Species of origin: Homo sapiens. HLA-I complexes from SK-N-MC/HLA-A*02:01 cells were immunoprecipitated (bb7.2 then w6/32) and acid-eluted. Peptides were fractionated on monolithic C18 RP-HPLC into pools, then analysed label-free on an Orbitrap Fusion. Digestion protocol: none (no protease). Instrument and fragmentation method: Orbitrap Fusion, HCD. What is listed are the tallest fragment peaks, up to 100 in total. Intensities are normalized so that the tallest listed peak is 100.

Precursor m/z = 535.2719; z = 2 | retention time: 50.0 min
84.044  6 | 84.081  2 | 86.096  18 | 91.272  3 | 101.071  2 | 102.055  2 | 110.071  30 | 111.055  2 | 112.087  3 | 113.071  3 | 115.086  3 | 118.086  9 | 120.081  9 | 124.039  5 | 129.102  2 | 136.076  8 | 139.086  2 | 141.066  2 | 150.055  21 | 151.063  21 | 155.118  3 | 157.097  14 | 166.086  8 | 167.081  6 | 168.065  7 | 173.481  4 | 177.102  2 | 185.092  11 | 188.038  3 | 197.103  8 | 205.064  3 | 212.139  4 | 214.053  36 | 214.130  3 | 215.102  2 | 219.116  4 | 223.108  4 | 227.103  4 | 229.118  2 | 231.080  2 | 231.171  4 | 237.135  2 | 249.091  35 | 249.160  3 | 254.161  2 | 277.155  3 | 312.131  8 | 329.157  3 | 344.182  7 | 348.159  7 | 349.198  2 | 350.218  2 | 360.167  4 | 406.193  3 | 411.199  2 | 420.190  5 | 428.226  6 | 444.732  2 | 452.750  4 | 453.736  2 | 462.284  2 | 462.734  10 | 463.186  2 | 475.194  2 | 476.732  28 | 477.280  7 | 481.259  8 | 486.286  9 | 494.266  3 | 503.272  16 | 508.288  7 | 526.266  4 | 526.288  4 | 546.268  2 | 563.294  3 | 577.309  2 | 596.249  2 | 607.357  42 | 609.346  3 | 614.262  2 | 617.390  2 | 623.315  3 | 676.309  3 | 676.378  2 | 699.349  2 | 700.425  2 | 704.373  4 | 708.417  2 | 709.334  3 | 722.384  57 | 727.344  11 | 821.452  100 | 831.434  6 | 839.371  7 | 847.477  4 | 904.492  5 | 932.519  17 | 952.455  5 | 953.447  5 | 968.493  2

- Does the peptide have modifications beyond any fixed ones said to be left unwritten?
  Yes, namely oxidation on M2.

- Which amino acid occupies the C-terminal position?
  Valine (V).

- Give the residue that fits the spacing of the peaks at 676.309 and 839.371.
  Spacing 163.062 -> tyrosine (Y), residue mass 163.063.

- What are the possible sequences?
  TM[Oxidation]VDGRYLV (secure, 99%)

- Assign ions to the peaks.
  y1 118.086
y2 231.171
y5 607.357
y6 722.384
y7 821.452
y8 968.493
b2 249.091
b3 348.159
b4 463.186
b6 676.309
b7 839.371
b7^2 420.190
b8 952.455
b8^2 476.732
y6-H2O 704.373
y8-CH4SO 904.492
b2-CH4SO 185.092
b2-H2O 231.080
prec-CH4SO^2 503.272
prec-H2O^2 526.266
internal GR 214.130
internal VD 215.102
internal YL-CO 249.160
internal YL 277.155
internal DGR 329.157
internal VDGR 428.226
imm L/I 86.096
imm R-NH3 112.087
imm Y 136.076

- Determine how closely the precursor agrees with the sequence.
  +1.7 ppm, based on a calculated m/z of 535.2710.

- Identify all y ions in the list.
  y1, y2, y5, y6, y7 and y8.

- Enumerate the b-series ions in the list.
  b2, b3, b4, b6, b7 and b8.